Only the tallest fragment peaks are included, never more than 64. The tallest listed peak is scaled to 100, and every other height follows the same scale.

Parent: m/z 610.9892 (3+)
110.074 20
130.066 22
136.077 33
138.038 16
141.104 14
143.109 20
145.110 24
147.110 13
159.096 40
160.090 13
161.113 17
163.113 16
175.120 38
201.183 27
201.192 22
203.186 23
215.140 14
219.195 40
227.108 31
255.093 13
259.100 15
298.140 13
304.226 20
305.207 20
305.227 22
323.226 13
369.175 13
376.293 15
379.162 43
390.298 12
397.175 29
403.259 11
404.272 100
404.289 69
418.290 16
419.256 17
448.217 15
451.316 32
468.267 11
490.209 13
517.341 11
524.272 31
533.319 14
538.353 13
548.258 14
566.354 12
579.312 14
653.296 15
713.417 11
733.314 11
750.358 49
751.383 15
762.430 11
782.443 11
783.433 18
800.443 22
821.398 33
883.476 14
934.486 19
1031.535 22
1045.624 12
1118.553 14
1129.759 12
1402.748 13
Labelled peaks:
y1	175.120
y3	524.272
y4	653.296
y5	750.358
y6	821.398
y7	934.486
y8	1031.535
y9	1118.553
b1	404.289
b4	713.417
b5	800.443
b5-H2O	782.443
a1	376.293
int APE	298.140
int PPDS	397.175
immonium Y	136.077
Top hit: [+304.2054]-VPPDSPLAPEWYR 99%
Mods: an iTRAQ 8-plex tag on the N-terminus | Chemical formula: C79[13C]7H127N20[15N]O23 | Calculated mass: 1829.9619 Da | Precursor mass error: -8.8 ppm | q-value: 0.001

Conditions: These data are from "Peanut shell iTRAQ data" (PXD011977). Organism of origin: Arachis hypogaea. The sample: run type: fraction series; material: shell; extract: high-pH reversed-phase peptide fraction; itraq channels: mixed treatment conditions. For digestion, trypsin was used. The experiment used TripleTOF 5600 as its mass spectrometer.